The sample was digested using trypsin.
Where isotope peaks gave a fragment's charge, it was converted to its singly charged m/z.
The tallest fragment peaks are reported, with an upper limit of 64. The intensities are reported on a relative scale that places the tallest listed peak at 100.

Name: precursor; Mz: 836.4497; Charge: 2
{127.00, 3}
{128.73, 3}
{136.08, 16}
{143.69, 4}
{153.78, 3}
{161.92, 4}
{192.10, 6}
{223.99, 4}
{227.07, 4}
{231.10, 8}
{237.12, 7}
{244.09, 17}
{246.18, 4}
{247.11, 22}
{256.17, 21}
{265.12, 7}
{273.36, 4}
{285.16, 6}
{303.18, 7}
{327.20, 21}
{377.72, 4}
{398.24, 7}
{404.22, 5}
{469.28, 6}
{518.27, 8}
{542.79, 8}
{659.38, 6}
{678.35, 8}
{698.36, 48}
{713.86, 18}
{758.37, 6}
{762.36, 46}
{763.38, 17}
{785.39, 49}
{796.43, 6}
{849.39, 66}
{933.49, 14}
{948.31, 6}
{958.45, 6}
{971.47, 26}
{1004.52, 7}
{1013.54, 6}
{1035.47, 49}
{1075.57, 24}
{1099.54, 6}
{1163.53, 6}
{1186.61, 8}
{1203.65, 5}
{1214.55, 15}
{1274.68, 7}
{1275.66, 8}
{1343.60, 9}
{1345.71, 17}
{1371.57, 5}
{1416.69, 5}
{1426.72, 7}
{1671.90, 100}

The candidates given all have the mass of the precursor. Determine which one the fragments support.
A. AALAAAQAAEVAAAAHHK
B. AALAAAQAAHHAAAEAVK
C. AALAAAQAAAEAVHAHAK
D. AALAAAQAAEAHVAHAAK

B, which is AALAAAQAAHHAAAEAVK. Matched b and y ions: 10 for A, 18 for B, 10 for C and 10 for D.

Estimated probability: 99%
Fragment annotation: {"y(2)": 246.18, "b(3)": 256.17, "b(4)": 327.20, "b(5)": 398.24, "b(6)": 469.28, "b(12)^2": 542.79, "y(7)": 659.38, "b(15)^2": 678.35, "b(16)^2": 713.86, "y(8)": 796.43, "y(9)": 933.49, "y(10)": 1004.52, "b(11)": 1013.54, "y(11)": 1075.57, "y(12)-17": 1186.61, "y(12)": 1203.65, "y(13)": 1274.68, "y(14)": 1345.71, "b(16)": 1426.72, "precursor": 1671.90}